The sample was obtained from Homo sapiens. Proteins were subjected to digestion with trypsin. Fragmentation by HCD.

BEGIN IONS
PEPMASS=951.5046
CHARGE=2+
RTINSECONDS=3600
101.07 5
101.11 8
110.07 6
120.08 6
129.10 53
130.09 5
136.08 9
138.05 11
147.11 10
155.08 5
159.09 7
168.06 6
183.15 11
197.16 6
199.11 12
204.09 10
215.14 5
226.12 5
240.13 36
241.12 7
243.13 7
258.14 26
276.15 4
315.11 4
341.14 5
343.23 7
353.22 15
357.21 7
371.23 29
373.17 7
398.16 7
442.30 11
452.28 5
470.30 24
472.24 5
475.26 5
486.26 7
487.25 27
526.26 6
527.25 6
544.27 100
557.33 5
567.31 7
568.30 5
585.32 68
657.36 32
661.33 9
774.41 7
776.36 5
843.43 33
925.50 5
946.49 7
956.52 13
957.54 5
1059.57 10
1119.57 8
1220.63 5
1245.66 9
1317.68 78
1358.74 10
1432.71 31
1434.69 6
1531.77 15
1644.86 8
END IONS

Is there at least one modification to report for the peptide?
None.

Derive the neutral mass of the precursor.
1900.995 Da, found by subtracting 1.00728 from the m/z and multiplying the difference by 2.

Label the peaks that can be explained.
101.11 -> a1, 129.10 -> y1-H2O, 130.09 -> y1-NH3, 136.08 -> Imm-Y, 147.11 -> y1, 155.08 -> internal GP, 159.09 -> Imm-W, 199.11 -> internal PT, 215.14 -> internal EI-CO, 240.13 -> b2-H2O, 241.12 -> b2-NH3, 243.13 -> internal EI, 258.14 -> b2, 276.15 -> y2, 341.14 -> internal PNE, 343.23 -> a3, 353.22 -> b3-H2O, 371.23 -> b3, 373.17 -> y3-NH3, 398.16 -> internal GPNE, 442.30 -> a4, 452.28 -> b4-H2O, 470.30 -> b4, 475.26 -> internal PTYL, 487.25 -> y4, 526.26 -> y5-H2O, 527.25 -> y5-NH3, 544.27 -> y5, 557.33 -> a5, 567.31 -> b5-H2O, 568.30 -> b5-NH3, 585.32 -> b5, 657.36 -> y6, 661.33 -> internal PTYLW, 774.41 -> internal PTYLWI, 843.43 -> y7, 946.49 -> b8, 956.52 -> y8, 1059.57 -> b9, 1119.57 -> y9, 1220.63 -> y10, 1245.66 -> b10, 1317.68 -> y11, 1358.74 -> b11, 1432.71 -> y12, 1531.77 -> y13, 1644.86 -> y14

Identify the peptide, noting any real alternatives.
1. KEIVDPTYLWIGPNEK, 99%

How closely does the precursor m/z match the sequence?
Expected m/z 951.5040; deviation +0.6 ppm.